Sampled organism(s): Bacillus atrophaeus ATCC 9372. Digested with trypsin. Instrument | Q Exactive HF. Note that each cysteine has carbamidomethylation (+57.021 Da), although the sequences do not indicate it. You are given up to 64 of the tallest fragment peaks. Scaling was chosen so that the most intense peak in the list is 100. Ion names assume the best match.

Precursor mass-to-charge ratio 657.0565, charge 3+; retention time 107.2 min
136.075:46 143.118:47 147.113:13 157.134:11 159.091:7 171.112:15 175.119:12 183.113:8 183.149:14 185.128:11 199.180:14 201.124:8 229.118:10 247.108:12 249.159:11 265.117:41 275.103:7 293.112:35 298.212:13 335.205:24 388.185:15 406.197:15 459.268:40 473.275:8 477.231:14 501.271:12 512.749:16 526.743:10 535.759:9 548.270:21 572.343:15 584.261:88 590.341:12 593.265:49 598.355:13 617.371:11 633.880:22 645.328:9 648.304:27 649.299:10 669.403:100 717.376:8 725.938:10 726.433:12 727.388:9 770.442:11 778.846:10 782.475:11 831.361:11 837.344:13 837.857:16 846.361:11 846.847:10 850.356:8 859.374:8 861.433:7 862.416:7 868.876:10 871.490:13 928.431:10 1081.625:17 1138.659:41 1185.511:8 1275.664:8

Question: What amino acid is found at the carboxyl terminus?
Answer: R, that is, arginine.

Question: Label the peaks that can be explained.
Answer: 175.119 [y1], 459.268 [y5], 572.343 [y6], 669.403 [y7], 335.205 [y7^2], 770.442 [y8], 871.490 [y9], 1081.625 [y11], 1138.659 [y12], 633.880 [y13^2], 725.938 [y15^2], 782.475 [y16^2], 293.112 [b2], 406.197 [b3], 275.103 [b2-H2O], 388.185 [b3-H2O], 501.271 [b4-H2O], 265.117 [a2], 143.118 [IG-CO internal], 157.134 [IA-CO internal], 171.112 [IG internal], 185.128 [IA internal], 298.212 [LIA internal], 136.075 [immonium Y], 726.433 [y15^2 M+1]

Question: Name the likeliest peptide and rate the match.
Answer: EYLIAIKGPLTTPIGGGIR (confidence 99%)

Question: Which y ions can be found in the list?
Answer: y1, y5, y6, y7, y8, y9, y11, y12, y13, y15 and y16.

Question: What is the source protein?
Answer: Isocitrate dehydrogenase [NADP] (BATR1942_12350, A0ABM5M049), residues 85 to 103.

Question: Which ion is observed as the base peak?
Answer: Ion: y7. m/z: 669.403. Corresponds to the last 7 residues (PIGGGIR), charge 1+.

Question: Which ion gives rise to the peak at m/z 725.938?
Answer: That's y15^2 at m/z 725.938, in other words the last 15 residues (AIKGPLTTPIGGGIR), charge 2+.